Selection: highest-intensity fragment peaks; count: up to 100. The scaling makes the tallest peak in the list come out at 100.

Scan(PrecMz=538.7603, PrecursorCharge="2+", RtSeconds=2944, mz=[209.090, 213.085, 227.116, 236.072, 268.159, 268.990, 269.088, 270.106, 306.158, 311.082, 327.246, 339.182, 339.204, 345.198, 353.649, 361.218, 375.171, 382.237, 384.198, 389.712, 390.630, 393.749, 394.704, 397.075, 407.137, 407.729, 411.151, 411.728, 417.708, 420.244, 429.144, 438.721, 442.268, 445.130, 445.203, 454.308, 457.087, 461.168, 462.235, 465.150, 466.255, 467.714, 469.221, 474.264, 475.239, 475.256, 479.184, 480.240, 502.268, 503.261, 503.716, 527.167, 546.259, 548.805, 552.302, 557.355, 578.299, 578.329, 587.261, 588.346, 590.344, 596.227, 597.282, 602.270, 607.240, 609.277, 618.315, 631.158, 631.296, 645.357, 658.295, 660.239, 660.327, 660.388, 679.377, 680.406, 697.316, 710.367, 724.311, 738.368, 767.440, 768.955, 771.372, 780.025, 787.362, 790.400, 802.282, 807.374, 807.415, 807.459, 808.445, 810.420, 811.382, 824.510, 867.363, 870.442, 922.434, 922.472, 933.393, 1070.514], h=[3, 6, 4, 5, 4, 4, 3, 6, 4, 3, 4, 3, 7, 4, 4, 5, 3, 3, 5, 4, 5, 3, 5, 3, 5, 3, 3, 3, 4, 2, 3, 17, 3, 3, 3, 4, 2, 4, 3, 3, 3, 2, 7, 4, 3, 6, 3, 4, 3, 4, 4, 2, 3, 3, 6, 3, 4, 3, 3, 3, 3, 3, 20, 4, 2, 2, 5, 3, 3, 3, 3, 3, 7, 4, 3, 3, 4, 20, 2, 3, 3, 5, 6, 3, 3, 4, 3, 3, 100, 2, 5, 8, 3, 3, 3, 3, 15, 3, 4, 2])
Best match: GPDPLQYMR
Match confidence: confident
Modifications: none | Formula: C47H73N13O14S | Monoisotopic mass: 1075.5121 Da | Bond coverage: 6 of 8 | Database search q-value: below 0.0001 | Observed mass: 1075.506 Da
Peak annotations: 306.16 is y2, 469.22 is y3, 597.28 is y4, 710.37 is y5, 807.42 is y6, 922.43 is y7, 270.11 is b3, 480.24 is b5, 771.37 is b7, 790.40 is y6-NH3, 462.24 is b5-H2O, 339.20 is int. PLQ

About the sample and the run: The sample under study is from Bos taurus. Sample details: material: pool of 4 embryos; time: 8-12 cell stage. Digest: trypsin. Measured on timsTOF.